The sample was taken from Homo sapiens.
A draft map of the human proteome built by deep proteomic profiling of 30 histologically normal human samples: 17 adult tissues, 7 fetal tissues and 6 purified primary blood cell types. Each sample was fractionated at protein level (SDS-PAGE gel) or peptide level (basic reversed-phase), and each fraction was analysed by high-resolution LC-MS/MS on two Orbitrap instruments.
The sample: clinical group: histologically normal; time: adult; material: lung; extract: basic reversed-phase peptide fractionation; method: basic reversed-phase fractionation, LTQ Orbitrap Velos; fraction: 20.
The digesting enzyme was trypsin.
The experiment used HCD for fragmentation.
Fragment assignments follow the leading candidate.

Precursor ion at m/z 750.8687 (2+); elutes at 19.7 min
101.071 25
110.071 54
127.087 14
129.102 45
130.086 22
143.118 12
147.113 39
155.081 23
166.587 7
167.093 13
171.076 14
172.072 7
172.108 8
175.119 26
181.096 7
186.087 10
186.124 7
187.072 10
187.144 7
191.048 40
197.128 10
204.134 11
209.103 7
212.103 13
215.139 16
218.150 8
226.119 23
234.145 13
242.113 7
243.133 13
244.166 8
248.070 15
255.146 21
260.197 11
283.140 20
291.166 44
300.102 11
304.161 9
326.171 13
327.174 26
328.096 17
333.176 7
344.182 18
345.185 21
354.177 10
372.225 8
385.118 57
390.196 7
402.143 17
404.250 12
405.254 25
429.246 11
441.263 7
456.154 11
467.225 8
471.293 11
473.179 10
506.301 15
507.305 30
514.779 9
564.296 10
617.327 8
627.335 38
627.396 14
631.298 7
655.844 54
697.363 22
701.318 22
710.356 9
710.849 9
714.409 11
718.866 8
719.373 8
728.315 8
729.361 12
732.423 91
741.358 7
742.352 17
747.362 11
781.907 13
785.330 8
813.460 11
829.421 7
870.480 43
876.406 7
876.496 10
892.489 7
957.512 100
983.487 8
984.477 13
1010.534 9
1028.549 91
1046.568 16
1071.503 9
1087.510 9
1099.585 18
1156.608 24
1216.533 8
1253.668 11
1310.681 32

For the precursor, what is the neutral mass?
The value is 1499.723 Da, the product of (m/z − 1.00728) and 2.

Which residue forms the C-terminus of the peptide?
Lysine, symbol K.

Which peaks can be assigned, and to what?
y1 at 147.11, y2 at 260.20, y4 at 471.29, y5 at 627.40, y7 at 813.46, y8 at 870.48, y9 at 957.51, y10 at 1028.55, y10²⁺ at 514.78, y11 at 1099.59, y12 at 1156.61, y13 at 1253.67, y13²⁺ at 627.34, y14 at 1310.68, y14²⁺ at 655.84, b1 at 191.05, b2 at 248.07, b4 at 402.14, b5 at 473.18, y1-H2O at 129.10, y1-NH3 at 130.09, y10-H2O at 1010.53, p-CH4SO²⁺ at 718.87, p-NH3²⁺ at 742.35, internal-GPG at 212.10, internal-PGA at 226.12, internal-GPGA at 283.14, p-CH4SO²⁺+i at 719.37

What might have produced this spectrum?
[+43.0058]-M[+15.9949]GPGAASGGERPNLK
Certainty: high, 99%

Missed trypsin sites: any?
Missed cleavages: none.